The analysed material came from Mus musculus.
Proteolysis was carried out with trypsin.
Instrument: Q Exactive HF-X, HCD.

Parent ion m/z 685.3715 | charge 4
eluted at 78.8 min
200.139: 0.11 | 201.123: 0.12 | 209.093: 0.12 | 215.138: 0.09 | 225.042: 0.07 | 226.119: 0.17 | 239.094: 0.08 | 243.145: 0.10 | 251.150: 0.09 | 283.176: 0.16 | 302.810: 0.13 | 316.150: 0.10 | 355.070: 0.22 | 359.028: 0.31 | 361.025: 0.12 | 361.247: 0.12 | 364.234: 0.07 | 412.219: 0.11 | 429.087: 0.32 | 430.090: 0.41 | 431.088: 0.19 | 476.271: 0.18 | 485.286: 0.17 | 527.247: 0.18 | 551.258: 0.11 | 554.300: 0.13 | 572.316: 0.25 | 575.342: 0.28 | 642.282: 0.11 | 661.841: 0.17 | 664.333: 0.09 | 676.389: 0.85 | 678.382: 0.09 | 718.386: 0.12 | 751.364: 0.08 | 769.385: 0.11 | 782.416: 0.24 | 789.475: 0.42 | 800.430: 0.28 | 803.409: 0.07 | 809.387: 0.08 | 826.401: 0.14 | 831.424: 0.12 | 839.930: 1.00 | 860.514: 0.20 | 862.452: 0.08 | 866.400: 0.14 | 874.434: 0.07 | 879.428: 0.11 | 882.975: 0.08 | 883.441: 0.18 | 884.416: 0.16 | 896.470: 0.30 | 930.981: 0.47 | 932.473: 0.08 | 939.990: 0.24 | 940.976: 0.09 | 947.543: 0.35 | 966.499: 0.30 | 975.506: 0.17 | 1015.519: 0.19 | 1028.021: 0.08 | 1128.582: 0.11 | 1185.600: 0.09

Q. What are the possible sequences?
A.
1) RSLQSLDSQIGHLQDLSALTVDTLK, probability 0.99

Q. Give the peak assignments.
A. int. SL (201.123), int. LT (215.138), b4^2 (243.145), int. HL (251.150), int. SLD (316.150), y3 (361.247), y4 (476.271), b4 (485.286), b5-18 (554.300), b5 (572.316), y5 (575.342), b12^2 (661.841), y6 (676.389), b13^2 (718.386), b14^2 (782.416), y7 (789.475), b7 (800.430), b15-17^2 (831.424), b15^2 (839.930), y8 (860.514), b16^2 (896.470), b17-18^2 (930.981), b17^2 (939.990), y9 (947.543), b18-18^2 (966.499), b18^2 (975.506), b9 (1015.519)

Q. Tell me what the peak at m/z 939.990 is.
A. m/z 939.990 is assigned as b17^2, that is, the first 17 residues (RSLQSLDSQIGHLQDLS), charge 2+.

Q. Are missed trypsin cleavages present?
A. Cleavage did not occur after R1; the total is 1.

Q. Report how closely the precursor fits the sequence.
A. That is an error of -1.5 ppm, since the calculated m/z is 685.3725.

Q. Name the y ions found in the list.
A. y3, y4, y5, y6, y7, y8 and y9.